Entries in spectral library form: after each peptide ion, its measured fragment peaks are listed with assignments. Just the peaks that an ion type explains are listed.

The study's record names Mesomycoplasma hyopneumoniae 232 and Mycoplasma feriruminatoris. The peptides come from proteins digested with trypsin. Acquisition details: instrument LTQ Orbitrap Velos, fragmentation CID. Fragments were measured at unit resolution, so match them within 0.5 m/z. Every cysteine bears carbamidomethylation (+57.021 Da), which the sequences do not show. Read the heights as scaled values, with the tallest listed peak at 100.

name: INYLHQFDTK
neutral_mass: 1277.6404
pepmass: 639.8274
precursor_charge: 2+
mass: [228.06,248.06,373.07,388.23,391.12,392.20,476.21,510.21,526.26,583.43,757.34,769.35,770.35,775.36,776.31,888.40,889.48,916.36,1014.45,1031.47,1032.44,1051.52,1052.54,1132.55]
intensity: [18,47,9,14,33,10,8,21,32,65,9,25,7,96,32,38,25,8,14,100,50,31,14,9]
annotation: ["b2","y2","b3-H2O","y6²⁺","b3","b3+i","a4","y4","y8²⁺","y9²⁺","y6-H2O","b6","b6+i","y6","y6+i","y7","y7+i","b7","b8-NH3","b8","b8+i","y8","y8+i","b9"]
Confidence: 99%

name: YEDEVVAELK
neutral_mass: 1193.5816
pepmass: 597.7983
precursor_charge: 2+
mass: [260.17,265.14,293.12,371.24,389.34,408.20,409.24,460.30,461.33,509.27,519.25,537.23,538.27,559.39,560.41,608.40,618.22,636.21,658.48,659.48,707.37,717.42,735.42,736.55,787.52,806.29,807.38,902.54,903.55,935.51,936.49,1014.64,1031.60,1032.60,1048.55,1049.58]
intensity: [7,25,24,3,5,12,2,25,6,3,4,9,2,41,12,2,4,11,27,8,2,2,6,2,14,3,2,100,36,4,2,3,8,4,3,2]
annotation: ["y2","a2","b2","y3-H2O","y3","b3","b3+i","y4","y4+i","a4","b4-H2O","b4","b4+i","y5","y5+i","a5","b5-H2O","b5","y6","y6+i","a6","b6-H2O","b6","b6+i","y7","b7","b7+i","y8","y8+i","b8","b8+i","y9-NH3","y9","y9+i","b9","b9+i"]
Confidence: 99%

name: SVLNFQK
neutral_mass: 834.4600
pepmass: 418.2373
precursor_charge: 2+
mass: [147.07,159.09,187.06,300.26,325.29,422.26,536.35,537.34,544.36,632.41,649.43,650.44,689.50]
intensity: [2,25,19,3,7,1,17,2,1,3,100,15,3]
annotation: ["y1","a2","b2","b3","y5²⁺","y3","y4","y4+i","b5-NH3","y5-NH3","y5","y5+i","b6"]
Confidence: 99%

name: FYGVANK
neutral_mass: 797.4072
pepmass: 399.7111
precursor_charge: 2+
mass: [136.07,283.11,311.11,332.18,368.15,431.27,439.22,467.25,488.29,489.28,651.33,652.35]
intensity: [4,57,25,6,3,2,3,3,100,18,8,2]
annotation: ["Imm-Y","a2","b2","y3","b3","y4","a4","b4","y5","y5+i","y6","b6"]
Confidence: 99%